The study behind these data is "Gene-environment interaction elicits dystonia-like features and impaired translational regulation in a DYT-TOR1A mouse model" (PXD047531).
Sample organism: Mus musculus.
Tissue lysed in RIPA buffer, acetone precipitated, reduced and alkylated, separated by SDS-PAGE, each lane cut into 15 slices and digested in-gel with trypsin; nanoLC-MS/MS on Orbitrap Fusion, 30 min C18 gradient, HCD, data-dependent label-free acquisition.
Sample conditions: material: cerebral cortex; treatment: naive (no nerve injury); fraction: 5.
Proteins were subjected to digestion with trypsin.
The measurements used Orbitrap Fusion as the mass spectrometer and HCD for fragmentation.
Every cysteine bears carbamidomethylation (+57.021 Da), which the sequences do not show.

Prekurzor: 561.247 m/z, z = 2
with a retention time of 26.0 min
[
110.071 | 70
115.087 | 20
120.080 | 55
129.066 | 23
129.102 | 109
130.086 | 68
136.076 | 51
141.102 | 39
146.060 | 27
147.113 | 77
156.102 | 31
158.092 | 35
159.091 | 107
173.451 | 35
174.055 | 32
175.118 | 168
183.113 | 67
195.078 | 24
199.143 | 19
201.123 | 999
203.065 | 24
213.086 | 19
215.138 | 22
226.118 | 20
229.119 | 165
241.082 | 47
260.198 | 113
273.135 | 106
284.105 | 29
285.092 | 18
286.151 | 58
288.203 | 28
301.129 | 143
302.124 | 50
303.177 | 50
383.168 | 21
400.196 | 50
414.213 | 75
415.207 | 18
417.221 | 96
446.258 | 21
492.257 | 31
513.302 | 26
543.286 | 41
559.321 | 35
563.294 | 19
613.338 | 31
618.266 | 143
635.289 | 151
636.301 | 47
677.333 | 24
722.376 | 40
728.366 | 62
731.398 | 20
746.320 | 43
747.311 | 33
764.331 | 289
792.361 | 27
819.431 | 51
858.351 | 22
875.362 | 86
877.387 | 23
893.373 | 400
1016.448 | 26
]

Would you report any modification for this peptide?
Yes - dioxidation on W5.

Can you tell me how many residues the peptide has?
8 amino acid residues.

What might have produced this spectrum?
DLEEW(diox)NQR (strong)

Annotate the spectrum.
* 158.092 = y1-NH3
* 159.091 = imm W
* 175.118 = y1
* 201.123 = a2
* 229.119 = b2
* 286.151 = y2-NH3
* 303.177 = y2
* 400.196 = y3-NH3
* 417.221 = y3
* 618.266 = y4-NH3
* 635.289 = y4
* 746.320 = y5-H2O
* 747.311 = y5-NH3
* 764.331 = y5
* 875.362 = y6-H2O
* 893.373 = y6